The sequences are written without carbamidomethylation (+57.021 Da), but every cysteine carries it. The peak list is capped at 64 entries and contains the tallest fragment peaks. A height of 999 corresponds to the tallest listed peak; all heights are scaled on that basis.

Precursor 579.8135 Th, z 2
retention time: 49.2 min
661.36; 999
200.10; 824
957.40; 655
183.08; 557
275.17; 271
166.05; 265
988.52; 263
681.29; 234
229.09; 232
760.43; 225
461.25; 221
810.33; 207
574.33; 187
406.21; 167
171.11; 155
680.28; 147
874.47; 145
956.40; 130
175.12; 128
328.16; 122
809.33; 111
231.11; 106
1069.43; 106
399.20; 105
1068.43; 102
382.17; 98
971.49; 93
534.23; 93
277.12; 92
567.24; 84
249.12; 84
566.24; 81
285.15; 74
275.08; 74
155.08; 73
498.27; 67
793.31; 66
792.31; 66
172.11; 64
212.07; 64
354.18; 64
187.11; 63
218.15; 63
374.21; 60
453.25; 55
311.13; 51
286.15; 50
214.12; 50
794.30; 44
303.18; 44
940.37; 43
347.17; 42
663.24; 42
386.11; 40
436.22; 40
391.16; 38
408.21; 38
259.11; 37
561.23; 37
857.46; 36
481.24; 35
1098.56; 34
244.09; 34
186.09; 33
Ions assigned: 175.12 [y1 +R]; 303.18 [y2 +Q]; 374.21 [y3 +A]; 461.25 [y4 +S]; 574.33 [y5 +L]; 661.36 [y6 +S]; 760.43 [y7 +V]; 874.47 [y8 +N]; 988.52 [y9 +N]; 171.11 [b2 +AV]; 285.15 [b3 +N]; 399.20 [b4 +N]; 498.27 [b5 +V]; 286.15 [y2-NH3]; 971.49 [y9-NH3]; 382.17 [b4-NH3]; 481.24 [b5-NH3]; 328.16 [int(VNN)]
Putative peptide: AVNNVSLSAQR - secure
Mods: none; Formula: C47H83N17O17; Precursor mass error: -2.4 ppm; Intensity explained: 34%; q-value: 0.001; Organism: Ruegeria pomeroyi; Neutral mass: 1157.612 Da; Peptide ends: one end was not made by the enzyme

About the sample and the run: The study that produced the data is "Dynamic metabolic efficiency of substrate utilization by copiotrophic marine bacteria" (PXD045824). Species in the dataset: Alteromonas macleodii and Ruegeria pomeroyi DSS-3. The protease used was trypsin. The data come from Orbitrap Fusion.